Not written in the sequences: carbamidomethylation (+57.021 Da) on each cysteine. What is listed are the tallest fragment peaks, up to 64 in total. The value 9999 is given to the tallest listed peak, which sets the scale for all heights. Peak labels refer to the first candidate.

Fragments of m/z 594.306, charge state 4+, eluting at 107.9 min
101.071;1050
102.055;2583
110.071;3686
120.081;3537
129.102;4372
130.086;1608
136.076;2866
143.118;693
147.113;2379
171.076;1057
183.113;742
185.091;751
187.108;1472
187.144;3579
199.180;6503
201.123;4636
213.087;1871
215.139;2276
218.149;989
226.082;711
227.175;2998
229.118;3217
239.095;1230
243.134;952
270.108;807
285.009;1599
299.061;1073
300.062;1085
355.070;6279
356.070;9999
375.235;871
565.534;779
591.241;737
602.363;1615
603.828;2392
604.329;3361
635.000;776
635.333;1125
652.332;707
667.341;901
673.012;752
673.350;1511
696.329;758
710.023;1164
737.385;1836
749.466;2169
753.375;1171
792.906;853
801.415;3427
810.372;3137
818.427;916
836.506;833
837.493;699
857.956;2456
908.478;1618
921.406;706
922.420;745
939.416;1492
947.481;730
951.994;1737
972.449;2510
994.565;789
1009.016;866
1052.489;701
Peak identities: 201.12 [a2]; 129.10 [y1-18]; 801.42 [y13^2]; 229.12 [b2]; 102.06 [immonium E]; 857.96 [y14^2]; 147.11 [y1]; 737.39 [y12^2]; 951.99 [y16^2]; 908.48 [y15^2]; 602.36 [y5]; 130.09 [y1-17]; 673.35 [y11^2]; 635.33 [y16^3+i]; 101.07 [immonium Q]; 818.43 [y7]; 1009.02 [y17^2]; 792.91 [y13-17^2]; 635.00 [y16^3]; 673.01 [y17^3]; 947.48 [y8]
Top candidate: VEENSTLQQRLEESEGELRK - 0.90
Calculated monoisotopic mass: 2373.1772 Da
Share of listed intensity explained: 32%
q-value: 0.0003
Observed mass: 2373.195 Da
Residues the ladder does not order: V1-E2, R10-E12, S14-E15, G16-R19

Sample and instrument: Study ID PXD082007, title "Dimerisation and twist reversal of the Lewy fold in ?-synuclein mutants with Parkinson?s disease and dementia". This sample is of Homo sapiens origin. The sample: material: brain; extract: sarkosyl-insoluble fraction; method: label-free LC-MS/MS, Q Exactive Plus. Enzyme: trypsin. The peptide ions were fragmented by HCD.